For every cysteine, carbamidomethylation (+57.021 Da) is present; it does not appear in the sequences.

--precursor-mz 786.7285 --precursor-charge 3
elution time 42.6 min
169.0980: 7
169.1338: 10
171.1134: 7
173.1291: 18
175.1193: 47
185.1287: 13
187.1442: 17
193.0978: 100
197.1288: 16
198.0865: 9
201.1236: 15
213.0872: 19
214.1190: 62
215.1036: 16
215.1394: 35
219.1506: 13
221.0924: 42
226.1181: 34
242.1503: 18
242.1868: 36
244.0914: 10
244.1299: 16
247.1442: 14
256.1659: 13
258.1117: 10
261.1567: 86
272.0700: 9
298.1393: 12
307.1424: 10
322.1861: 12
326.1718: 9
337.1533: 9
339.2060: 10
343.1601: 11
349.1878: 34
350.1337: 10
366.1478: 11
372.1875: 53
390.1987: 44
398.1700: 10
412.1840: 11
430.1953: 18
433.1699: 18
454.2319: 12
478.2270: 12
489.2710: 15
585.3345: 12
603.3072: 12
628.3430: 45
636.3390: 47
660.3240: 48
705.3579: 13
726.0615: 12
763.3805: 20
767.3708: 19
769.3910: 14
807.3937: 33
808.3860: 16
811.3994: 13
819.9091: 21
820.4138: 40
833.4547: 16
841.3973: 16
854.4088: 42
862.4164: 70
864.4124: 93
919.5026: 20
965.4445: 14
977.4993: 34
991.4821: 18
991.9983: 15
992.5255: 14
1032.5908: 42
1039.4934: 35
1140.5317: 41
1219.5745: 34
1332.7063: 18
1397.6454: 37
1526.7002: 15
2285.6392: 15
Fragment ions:
b3 214.1190
y2-NH3 244.1299
y2 261.1567
internal VEN 343.1601
internal GYE 350.1337
internal SMF 366.1478
y3-H2O 372.1875
y3 390.1987
y4 489.2710
y5 636.3390
y13^2 763.3805
y6 767.3708
y14-NH3^2 811.3994
y14^2 819.9091
y14^2+i 820.4138
b8 833.4547
y7 854.4088
y8-NH3 965.4445
y17^2 991.4821
y9 1039.4934
y10 1140.5317
y12 1397.6454
Suggested sequence: GVGYETILKEQTGQSMFVENK 0.99
Modified residues: none | Molecular formula: C103H164N26O35S | Precursor mass error: +2.7 ppm | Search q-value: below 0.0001 | Neutral mass: 2357.164 Da | Order not shown by the fragments: G1-G3, E5-I7, E10-Q11, G13-Q14, N20-K21

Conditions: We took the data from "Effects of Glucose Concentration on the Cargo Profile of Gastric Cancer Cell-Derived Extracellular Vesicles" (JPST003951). Species sampled: Mus musculus. Sample conditions: strain: GAN-KP gastric cancer cells; material: extracellular vesicles from conditioned medium. Protease used: trypsin. Instrument = Q Exactive.